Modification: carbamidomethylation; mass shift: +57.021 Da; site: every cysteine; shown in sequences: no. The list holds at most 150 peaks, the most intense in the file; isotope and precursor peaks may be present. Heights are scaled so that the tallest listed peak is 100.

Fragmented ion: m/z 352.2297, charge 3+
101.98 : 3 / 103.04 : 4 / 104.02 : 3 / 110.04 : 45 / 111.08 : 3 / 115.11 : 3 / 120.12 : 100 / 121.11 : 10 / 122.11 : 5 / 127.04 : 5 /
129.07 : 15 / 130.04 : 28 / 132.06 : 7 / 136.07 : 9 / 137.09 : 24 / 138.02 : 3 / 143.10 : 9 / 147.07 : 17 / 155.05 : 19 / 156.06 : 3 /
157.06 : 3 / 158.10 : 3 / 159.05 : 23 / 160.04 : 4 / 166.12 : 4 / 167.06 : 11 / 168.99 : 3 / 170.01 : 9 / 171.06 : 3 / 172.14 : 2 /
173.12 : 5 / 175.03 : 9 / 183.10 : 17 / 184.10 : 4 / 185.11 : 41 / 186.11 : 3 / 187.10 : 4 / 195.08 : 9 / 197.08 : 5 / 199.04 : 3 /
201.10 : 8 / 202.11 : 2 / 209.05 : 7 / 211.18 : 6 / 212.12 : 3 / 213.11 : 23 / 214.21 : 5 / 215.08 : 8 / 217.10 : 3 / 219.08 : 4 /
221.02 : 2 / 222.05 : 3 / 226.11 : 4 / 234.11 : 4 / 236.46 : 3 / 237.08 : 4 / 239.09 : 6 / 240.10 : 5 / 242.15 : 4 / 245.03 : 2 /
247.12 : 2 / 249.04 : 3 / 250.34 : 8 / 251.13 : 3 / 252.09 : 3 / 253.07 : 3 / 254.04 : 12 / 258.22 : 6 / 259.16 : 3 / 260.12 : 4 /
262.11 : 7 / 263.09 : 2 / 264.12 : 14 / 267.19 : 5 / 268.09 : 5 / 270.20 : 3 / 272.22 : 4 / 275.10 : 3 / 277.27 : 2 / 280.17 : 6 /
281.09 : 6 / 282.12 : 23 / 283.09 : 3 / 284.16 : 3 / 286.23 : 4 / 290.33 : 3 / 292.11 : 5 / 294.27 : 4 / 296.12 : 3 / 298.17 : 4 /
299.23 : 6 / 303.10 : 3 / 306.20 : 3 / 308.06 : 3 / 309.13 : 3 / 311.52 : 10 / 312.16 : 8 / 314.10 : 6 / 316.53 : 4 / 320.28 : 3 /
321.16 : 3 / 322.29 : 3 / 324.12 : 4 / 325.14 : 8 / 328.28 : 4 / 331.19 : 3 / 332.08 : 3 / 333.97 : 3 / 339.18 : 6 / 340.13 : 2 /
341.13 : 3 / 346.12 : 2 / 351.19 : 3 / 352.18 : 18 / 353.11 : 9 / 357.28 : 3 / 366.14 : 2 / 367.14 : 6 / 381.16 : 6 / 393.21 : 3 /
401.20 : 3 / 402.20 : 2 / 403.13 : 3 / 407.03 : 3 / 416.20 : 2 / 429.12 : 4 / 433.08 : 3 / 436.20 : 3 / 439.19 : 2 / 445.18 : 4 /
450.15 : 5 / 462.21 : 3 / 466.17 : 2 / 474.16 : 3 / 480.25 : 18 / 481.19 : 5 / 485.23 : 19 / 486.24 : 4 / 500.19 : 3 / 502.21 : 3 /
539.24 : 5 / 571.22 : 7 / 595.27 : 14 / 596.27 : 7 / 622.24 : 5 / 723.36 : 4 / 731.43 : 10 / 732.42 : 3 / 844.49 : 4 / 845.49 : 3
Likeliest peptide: unknown

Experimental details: Sample from Homo sapiens. Data acquired on Orbitrap Fusion. Fragment tolerance: 0.5 m/z.